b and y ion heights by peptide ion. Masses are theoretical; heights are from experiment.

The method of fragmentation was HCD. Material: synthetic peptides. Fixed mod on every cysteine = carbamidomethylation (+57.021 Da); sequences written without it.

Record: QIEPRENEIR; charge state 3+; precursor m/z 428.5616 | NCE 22
175.119:20 "y1"
242.150:10 "b2"
288.203:90 "y2"
408.720:50 "y6²⁺"
417.246:10 "y3"
457.246:999 "y7²⁺"
521.767:340 "y8²⁺"
531.289:10 "y4"
578.309:60 "y9²⁺"

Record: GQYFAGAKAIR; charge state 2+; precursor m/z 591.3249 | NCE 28
175.119:100 "y1"
186.087:999 "b2"
288.203:50 "y2"
343.719:120 "y7²⁺"
349.151:519 "b3"
359.240:110 "y3"
417.253:430 "y8²⁺"
487.335:130 "y4"
496.219:100 "b4"
498.785:879 "y9²⁺"
558.372:100 "y5"
562.814:80 "y10²⁺"
567.256:60 "b5"
615.394:739 "y6"
686.431:849 "y7"
833.499:749 "y8"
996.562:689 "y9"
1007.531:70 "b10"

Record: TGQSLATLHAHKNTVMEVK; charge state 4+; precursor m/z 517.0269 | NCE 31
147.113:449 "y1"
159.076:550 "b2"
246.181:666 "y2"
287.135:159 "b3"
374.167:43 "b4"
375.224:43 "y3"
431.896:87 "y11³⁺"
469.591:29 "y12³⁺"
474.763:101 "y8²⁺"
487.251:116 "b5"
503.273:87 "y13³⁺"
506.264:261 "y4"
526.952:246 "y14³⁺"
543.292:101 "y9²⁺"
564.647:145 "y15³⁺"
578.811:145 "y10²⁺"
593.658:217 "y16³⁺"
605.333:203 "y5"
607.309:29 "b17³⁺"
636.344:29 "y17³⁺"
647.340:391 "y11²⁺"
655.351:116 "y18³⁺"
703.882:261 "y12²⁺"
706.380:159 "y6"
754.406:478 "y13²⁺"
789.925:999 "y14²⁺"
820.423:203 "y7"
846.467:261 "y15²⁺"
889.983:449 "y16²⁺"
948.518:72 "y8"
1085.577:72 "y9"
1156.614:101 "y10"

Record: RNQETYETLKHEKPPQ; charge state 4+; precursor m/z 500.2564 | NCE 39
147.076:100 "y1"
200.109:40 "b3²⁺"
244.129:490 "y2"
264.630:10 "b4²⁺"
271.151:270 "b2"
315.154:30 "b5²⁺"
341.182:999 "y3"
368.193:100 "y6²⁺"
399.210:430 "b3"
432.240:50 "y7²⁺"
469.277:90 "y4"
488.782:20 "y8²⁺"
528.253:290 "b4"
539.306:60 "y9²⁺"
598.320:60 "y5"
603.828:70 "y10²⁺"
629.300:200 "b5"
685.359:40 "y11²⁺"
735.378:120 "y6"
735.883:20 "y12²⁺"
765.371:10 "b12²⁺"
792.363:30 "b6"
863.473:40 "y7"

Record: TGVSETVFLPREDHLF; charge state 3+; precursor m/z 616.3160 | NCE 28
159.076:230 "b2"
166.086:130 "y1"
258.145:160 "b3"
279.170:70 "y2"
345.177:40 "b4"
416.229:20 "y3"
457.230:20 "y7²⁺"
474.219:20 "b5"
513.772:20 "y8²⁺"
587.306:90 "y9²⁺"
636.840:90 "y10²⁺"
687.364:260 "y11²⁺"
751.886:210 "y12²⁺"
784.889:30 "b14²⁺"
795.402:999 "y13²⁺"
844.936:150 "y14²⁺"
873.446:130 "y15²⁺"
913.453:150 "y7"
1026.537:60 "y8"
1173.605:90 "y9"
1272.674:10 "y10"

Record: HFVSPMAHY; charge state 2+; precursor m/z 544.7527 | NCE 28
182.081:70 "y1"
284.648:20 "b5²⁺"
285.135:999 "b2"
319.140:669 "y2"
384.203:180 "b3"
385.686:20 "b7²⁺"
390.177:150 "y3"
454.216:509 "b8²⁺"
471.235:130 "b4"
521.218:20 "y4"
618.270:390 "y5"
699.328:140 "b6"
705.302:420 "y6"
770.365:859 "b7"
804.371:779 "y7"
907.424:30 "b8"
951.439:539 "y8"

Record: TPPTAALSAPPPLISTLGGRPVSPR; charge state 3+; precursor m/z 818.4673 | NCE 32
175.119:10 "y1"
199.108:140 "b2"
272.172:10 "y2"
296.160:70 "b3"
397.208:30 "b4"
468.245:50 "b5"
539.282:70 "b6"
555.325:40 "y5"
652.366:60 "b7"
725.430:20 "y14²⁺"
739.398:20 "b8"
773.957:90 "y15²⁺"
810.436:50 "b9"
822.483:999 "y16²⁺"
858.002:260 "y17²⁺"
901.518:480 "y18²⁺"
958.060:280 "y19²⁺"
993.578:230 "y20²⁺"
1029.097:90 "y21²⁺"
1079.621:70 "y22²⁺"
1128.147:340 "y23²⁺"
1643.959:10 "y16"

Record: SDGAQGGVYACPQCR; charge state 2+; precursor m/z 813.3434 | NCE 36
175.119:210 "y1"
203.066:220 "b2"
260.088:649 "b3"
331.125:280 "b4"
560.261:789 "y4"
720.292:539 "y5"
791.329:490 "y6"
954.392:969 "y7"
1053.460:180 "y8"
1110.482:420 "y9"
1167.503:999 "y10"
1295.562:220 "y11"